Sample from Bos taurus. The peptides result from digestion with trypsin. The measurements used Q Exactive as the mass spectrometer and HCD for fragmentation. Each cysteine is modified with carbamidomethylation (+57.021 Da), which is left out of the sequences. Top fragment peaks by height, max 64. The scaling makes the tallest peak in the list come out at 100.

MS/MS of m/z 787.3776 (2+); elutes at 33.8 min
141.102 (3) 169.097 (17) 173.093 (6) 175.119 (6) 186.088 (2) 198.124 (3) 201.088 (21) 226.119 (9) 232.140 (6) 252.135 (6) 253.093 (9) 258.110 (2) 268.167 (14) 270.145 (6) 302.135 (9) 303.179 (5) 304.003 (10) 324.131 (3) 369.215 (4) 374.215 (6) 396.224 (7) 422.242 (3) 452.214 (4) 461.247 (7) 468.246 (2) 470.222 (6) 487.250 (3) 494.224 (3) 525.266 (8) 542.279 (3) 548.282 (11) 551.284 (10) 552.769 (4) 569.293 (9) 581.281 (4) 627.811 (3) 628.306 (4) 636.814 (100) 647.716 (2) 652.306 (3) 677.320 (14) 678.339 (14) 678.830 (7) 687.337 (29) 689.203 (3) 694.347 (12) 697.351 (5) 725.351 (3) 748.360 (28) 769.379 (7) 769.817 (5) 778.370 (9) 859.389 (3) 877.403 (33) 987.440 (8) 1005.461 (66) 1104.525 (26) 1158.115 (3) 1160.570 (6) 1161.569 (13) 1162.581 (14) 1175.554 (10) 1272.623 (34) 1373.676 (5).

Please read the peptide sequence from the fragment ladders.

With m/z 787.3776 and charge 2+, the precursor has a neutral mass of 1572.741 Da.

y ladder, starting at 19.018 for water plus a proton, read from the C-terminus:
y1 175.119: +156.101 = R
y2 232.140: +57.021 = G
y3 303.179: +71.039 = A
y4 374.215: +71.036 = A
y5 461.247: +87.032 = S
y6 548.282: +87.035 = S
y7 677.320: +129.038 = E
y8 748.360: +71.040 = A
y9 877.403: +129.043 = E
y10 1005.461: +128.058 = Q
y11 1104.525: +99.064 = V
y12 1175.554: +71.029 = A
y13 1272.623: +97.069 = P
y14 1373.676: +101.053 = T
Subtract the last y ion from the whole peptide (MH+): 200.07 = possibly A + E

Reading from the N-terminal end, the b series starts at a proton (1.007):
b2 201.088: +200.081 = possibly A + E
b3 302.135: +101.047 = T
b5 470.222: +168.087 = possibly A + P
b6 569.293: +99.071 = V
b7 697.351: +128.058 = Q

Partial sequence: (200.081 Da)TPAVQEAESSAAGR.

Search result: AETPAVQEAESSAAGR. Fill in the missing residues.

- AE: calculated 200.080, observed 200.081
Peptide mass: 1572.738 Da (calculated).

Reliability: very strong
Labelled peaks: internal PA-CO at 141.102, internal PA at 169.097, a2 at 173.093, y1 at 175.119, b2 at 201.088, y2 at 232.140, internal TPA-H2O at 252.135, internal QE at 258.110, internal PAV at 268.167, internal TPA at 270.145, b3 at 302.135, y3 at 303.179, internal TPAV at 369.215, y4 at 374.215, internal PAVQ at 396.224, b5-H2O at 452.214, y5 at 461.247, b5 at 470.222, y10-H2O++ at 494.224, internal PAVQE at 525.266, y6 at 548.282, b6-H2O at 551.284, y11++ at 552.769, b6 at 569.293, y13-H2O++ at 627.811, y13-NH3++ at 628.306, y13++ at 636.814, y7 at 677.320, y14-H2O++ at 678.339, y14-NH3++ at 678.830, y14++ at 687.337, b7 at 697.351, y8 at 748.360, precursor-H2O++ at 778.370, y9-H2O at 859.389, y9 at 877.403, y10-H2O at 987.440, y10 at 1005.461, y11 at 1104.525, y12 at 1175.554, y13 at 1272.623, y14 at 1373.676